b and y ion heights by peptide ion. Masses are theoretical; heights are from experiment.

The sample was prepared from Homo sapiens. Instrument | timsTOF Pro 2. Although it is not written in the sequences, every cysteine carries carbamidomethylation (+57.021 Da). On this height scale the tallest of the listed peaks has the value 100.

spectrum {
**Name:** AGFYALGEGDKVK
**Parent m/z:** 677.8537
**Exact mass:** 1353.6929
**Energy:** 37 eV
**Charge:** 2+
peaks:
276.134  78 (b3)
439.198  53 (b4)
546.325  80 (y5)
623.319  80 (b6)
732.389  86 (y7)
845.473  20 (y8)
916.510  20 (y9)
1079.573  100 (y10)
1109.526  88 (b11)
1226.642  49 (y11)
1283.663  22 (y12)
}

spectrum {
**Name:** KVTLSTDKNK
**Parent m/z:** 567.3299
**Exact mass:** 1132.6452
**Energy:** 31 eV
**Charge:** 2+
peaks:
389.251  24 (y3)
442.302  63 (b4)
504.278  100 (y4)
605.325  68 (y5)
692.357  86 (y6)
745.409  42 (b7)
805.441  61 (y7)
873.504  83 (b8)
906.489  80 (y8)
987.547  12 (b9)
1005.557  74 (y9)
}

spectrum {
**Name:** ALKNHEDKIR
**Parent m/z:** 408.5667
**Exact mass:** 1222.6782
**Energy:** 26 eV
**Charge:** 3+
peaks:
266.166  4 (y4++)
282.666  8 (b5++)
288.203  33 (y2)
313.223  7 (b3)
347.188  18 (b6++)
399.217  62 (y6++)
404.701  9 (b7++)
416.298  77 (y3)
427.266  15 (b4)
456.238  52 (y7++)
468.749  2 (b8++)
520.286  66 (y8++)
531.325  76 (y4)
564.325  10 (b5)
576.828  19 (y9++)
660.367  100 (y5)
693.368  2 (b6)
797.426  50 (y6)
808.395  3 (b7)
911.469  25 (y7)
}

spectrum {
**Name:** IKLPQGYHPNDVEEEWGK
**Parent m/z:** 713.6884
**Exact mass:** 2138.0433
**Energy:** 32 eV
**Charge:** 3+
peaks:
242.186  33 (b2)
355.270  55 (b3)
390.214  37 (y3)
519.256  59 (y4)
601.770  38 (y10++)
648.299  57 (y5)
670.299  52 (y11++)
777.341  33 (y6)
875.426  9 (b15++)
876.410  44 (y7)
892.897  72 (y15++)
937.525  9 (b8)
949.439  100 (y16++)
968.465  22 (b16++)
991.437  40 (y8)
1202.532  8 (y10)
}

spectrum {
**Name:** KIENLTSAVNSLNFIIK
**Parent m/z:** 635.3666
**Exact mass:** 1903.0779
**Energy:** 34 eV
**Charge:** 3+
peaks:
371.229  15 (b3)
485.272  100 (b4)
520.349  33 (y4)
598.356  17 (b5)
634.392  85 (y5)
699.404  71 (b6)
747.476  31 (y6)
766.409  64 (b14++)
786.436  56 (b7)
834.508  39 (y7)
857.473  29 (b8)
948.551  53 (y8)
1047.620  55 (y9)
1070.584  37 (b10)
}

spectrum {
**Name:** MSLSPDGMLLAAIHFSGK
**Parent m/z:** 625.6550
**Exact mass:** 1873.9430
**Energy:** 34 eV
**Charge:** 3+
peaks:
291.166  73 (y3)
380.211  58 (y7++)
419.196  12 (b4)
438.235  29 (y4)
575.294  100 (y5)
688.378  61 (y6)
728.884  47 (y14++)
759.415  14 (y7)
819.338  27 (b8)
830.452  56 (y8)
932.422  12 (b9)
943.536  14 (y9)
1056.620  75 (y10)
}

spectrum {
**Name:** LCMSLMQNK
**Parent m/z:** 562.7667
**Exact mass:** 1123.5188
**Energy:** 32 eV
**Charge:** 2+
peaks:
261.156  29 (y2)
274.122  87 (b2)
389.214  11 (y3)
405.162  32 (b3)
492.194  35 (b4)
520.255  68 (y4)
605.279  21 (b5)
633.339  18 (y5)
720.371  100 (y6)
736.319  11 (b6)
851.411  41 (y7)
1011.442  43 (y8)
}

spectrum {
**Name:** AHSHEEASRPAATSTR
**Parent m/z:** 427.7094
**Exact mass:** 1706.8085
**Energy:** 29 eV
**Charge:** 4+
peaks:
281.622  82 (b5++)
296.135  13 (b3)
363.199  55 (y3)
464.246  43 (y4)
473.757  91 (y9++)
503.228  32 (b9++)
509.275  78 (y10++)
535.283  49 (y5)
562.237  48 (b5)
573.797  27 (y11++)
606.321  100 (y6)
638.318  49 (y12++)
703.373  61 (y7)
750.363  52 (y14++)
1102.502  35 (b10)
}

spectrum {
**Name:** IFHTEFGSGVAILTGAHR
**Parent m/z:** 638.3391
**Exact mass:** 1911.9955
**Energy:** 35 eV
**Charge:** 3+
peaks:
312.178  23 (y2)
314.658  16 (b5++)
327.688  19 (y6++)
383.215  27 (y3)
384.230  10 (y7++)
398.219  9 (b3)
419.748  8 (y8++)
440.236  51 (y4)
460.219  13 (b8++)
499.266  12 (b4)
538.264  12 (b10++)
541.284  100 (y5)
628.309  16 (b5)
630.325  8 (b12++)
654.368  82 (y6)
767.452  39 (y7)
775.377  10 (b6)
832.399  4 (b7)
838.489  18 (y8)
937.558  9 (y9)
976.452  29 (b9)
994.579  23 (y10)
1075.521  7 (b10)
1081.611  17 (y11)
1138.633  15 (y12)
1146.558  31 (b11)
1259.642  9 (b12)
1285.701  7 (y13)
1515.791  4 (y15)
}

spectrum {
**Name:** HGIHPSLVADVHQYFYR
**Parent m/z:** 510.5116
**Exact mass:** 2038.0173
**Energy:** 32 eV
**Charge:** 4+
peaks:
308.172  100 (b3)
315.161  62 (b6++)
338.182  13 (y2)
445.231  25 (b4)
456.756  31 (b9++)
457.219  27 (y6++)
485.251  58 (y3)
506.754  22 (y7++)
599.786  47 (y9++)
648.314  72 (y4)
649.320  46 (y10++)
742.399  13 (b7)
776.373  15 (y5)
913.432  36 (y6)
1012.500  6 (y7)
1027.532  6 (b10)
1127.527  19 (y8)
1198.564  33 (y9)
}

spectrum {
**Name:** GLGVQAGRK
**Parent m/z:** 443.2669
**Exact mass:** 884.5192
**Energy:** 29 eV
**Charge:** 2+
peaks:
228.134  9 (b3)
303.214  33 (y2)
431.272  29 (y4)
559.331  24 (y5)
583.320  11 (b7)
658.399  16 (y6)
715.421  100 (y7)
}

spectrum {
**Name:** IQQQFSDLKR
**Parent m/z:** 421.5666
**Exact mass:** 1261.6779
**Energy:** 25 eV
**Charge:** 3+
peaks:
303.214  9 (y2)
309.682  41 (y5++)
383.216  100 (y6++)
416.298  100 (y3)
498.267  20 (b4)
531.325  60 (y4)
618.357  35 (y5)
765.425  44 (y6)
893.484  20 (y7)
}

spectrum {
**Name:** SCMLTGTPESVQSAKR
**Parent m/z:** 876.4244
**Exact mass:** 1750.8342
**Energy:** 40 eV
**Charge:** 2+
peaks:
248.070  34 (b2)
303.214  43 (y2)
379.110  79 (b3)
461.283  57 (y4)
492.194  31 (b4)
589.342  44 (y5)
593.242  42 (b5)
650.264  11 (b6)
688.410  80 (y6)
751.311  39 (b7)
775.442  36 (y7)
1001.537  100 (y9)
1102.585  34 (y10)
1159.607  11 (y11)
1260.654  49 (y12)
1373.738  38 (y13)
}